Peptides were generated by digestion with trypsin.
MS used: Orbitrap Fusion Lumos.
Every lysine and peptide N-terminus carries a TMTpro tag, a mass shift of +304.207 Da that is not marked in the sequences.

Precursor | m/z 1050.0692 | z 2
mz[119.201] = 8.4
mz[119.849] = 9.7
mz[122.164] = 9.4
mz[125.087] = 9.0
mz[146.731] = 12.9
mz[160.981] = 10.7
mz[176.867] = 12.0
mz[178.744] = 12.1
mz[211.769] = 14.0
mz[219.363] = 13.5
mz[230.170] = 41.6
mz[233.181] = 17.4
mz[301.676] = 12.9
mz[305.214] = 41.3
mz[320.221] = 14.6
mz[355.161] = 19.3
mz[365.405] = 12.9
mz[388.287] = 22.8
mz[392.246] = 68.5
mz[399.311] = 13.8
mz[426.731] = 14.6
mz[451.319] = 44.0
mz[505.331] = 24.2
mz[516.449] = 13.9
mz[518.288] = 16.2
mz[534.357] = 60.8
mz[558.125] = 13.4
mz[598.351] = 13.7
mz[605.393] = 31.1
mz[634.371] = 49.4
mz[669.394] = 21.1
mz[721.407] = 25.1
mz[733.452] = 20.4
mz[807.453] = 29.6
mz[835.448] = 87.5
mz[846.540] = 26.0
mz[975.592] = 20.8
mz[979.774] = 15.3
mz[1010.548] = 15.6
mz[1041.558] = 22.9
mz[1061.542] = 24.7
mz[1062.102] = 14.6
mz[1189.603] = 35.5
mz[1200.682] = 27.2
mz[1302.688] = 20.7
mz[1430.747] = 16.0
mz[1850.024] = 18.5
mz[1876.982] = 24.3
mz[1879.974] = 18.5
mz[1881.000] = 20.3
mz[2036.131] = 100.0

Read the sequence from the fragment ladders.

A precursor at m/z 1050.0692 with charge 2+ means a neutral mass of 2098.124 Da.

y ladder, read from the C-terminal end, beginning with water plus a proton (19.018):
y1 451.319: +432.301 = K(+304.21)
y2 598.351: +147.032 = M(+15.99)
y3 669.394: +71.043 = A
What remains between the final y ion and the whole peptide (MH+)? 1429.74 = a stretch of undetermined residues

Series: b; read from: N-terminus; start: a proton (1.007):
b1 392.246: +391.239 = S with the terminal +304.21
b2 505.331: +113.085 = L/I
b3 634.371: +129.040 = E
b4 721.407: +87.036 = S
b5 835.448: +114.041 = N
b7 1061.542: +226.094 = possibly E + P
b8 1189.603: +128.061 = Q
b9 1302.688: +113.085 = L/I
b10 1430.747: +128.059 = Q
Last b ion to MH+ minus water: 650.37 = a stretch of undetermined residues

Combined: SLESN[gap 226.094]QLQAM[Oxidation]K. These steps give only the mass of each gap. Each L may be isoleucine.

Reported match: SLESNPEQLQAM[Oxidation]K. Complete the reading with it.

226.094 = PE (calculated 226.095)
Peptide mass: 2098.123 Da (calculated).

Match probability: 99%
Fragment ions: 451.319 -> y(1), 598.351 -> y(2), 669.394 -> y(3), 392.246 -> b(1), 505.331 -> b(2), 634.371 -> b(3), 721.407 -> b(4), 835.448 -> b(5), 1061.542 -> b(7), 1189.603 -> b(8), 1302.688 -> b(9), 1430.747 -> b(10), 534.357 -> y(2)-CH4SO, 605.393 -> y(3)-CH4SO, 733.452 -> y(4)-CH4SO, 846.540 -> y(5)-CH4SO, 807.453 -> a(5), 1041.558 -> parent-NH3^2+, 355.161 -> int. PEQ, 305.214 -> tag ion